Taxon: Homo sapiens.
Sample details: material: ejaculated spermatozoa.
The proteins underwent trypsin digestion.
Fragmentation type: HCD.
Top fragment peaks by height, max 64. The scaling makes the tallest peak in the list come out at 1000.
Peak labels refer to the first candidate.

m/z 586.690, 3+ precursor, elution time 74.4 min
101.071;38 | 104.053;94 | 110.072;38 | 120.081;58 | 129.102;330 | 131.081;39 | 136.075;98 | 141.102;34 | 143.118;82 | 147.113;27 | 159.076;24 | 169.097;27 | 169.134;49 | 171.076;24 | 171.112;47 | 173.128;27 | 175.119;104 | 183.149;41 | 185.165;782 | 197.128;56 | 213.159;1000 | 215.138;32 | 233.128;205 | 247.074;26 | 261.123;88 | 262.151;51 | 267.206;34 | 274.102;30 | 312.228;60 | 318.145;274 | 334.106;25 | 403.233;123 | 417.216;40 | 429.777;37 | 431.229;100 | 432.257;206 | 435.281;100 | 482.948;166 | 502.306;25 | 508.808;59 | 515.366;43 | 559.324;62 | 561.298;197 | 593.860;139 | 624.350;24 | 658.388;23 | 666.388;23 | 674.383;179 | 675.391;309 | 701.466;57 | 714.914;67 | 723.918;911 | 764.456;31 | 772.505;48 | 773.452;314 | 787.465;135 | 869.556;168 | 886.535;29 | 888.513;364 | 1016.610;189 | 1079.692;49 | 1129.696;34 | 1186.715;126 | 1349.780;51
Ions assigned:
ion	m/z
y1 +R	175.119
y2 +S	262.151
y4 +GI	432.257
y5 +E	561.298
y6 +L	674.383
y7 +L	787.465
y8 +T	888.513
y9 +K	1016.610
y9++	508.808
y10 +L	1129.696
y11 +G	1186.715
y11++	593.860
y12 +Y	1349.780
y12++	675.391
y13++ +P	723.918
y13+++	482.948
y14++ +V	773.452
b2 +LV	213.159
b3 +V	312.228
y12-H2O++	666.388
y13-H2O++	714.914
a2	185.165
int. GL-CO	143.118
int. VP-CO	169.134
int. GL	171.112
int. VP	197.128
int. TL	215.138
int. PY-CO	233.128
int. PY	261.123
int. PYG	318.145
int. VPYG	417.216
int. PYGL	431.229
int. PYGLK	559.324
Imm-Y	136.075
Plausible peptides: {"LVVPYGLKTLLEGISR": 0.99}
Modified residues: none; Chemical formula: C82H140N20O22; Monoisotopic mass: 1757.0451 Da; Explained intensity: 80%; Protein: Calcium-binding tyrosine phosphorylation-regulated protein (CABYR, O75952); Neutral mass: 1757.048 Da; Order not fixed by the main ion series: L1-V2, G13-I14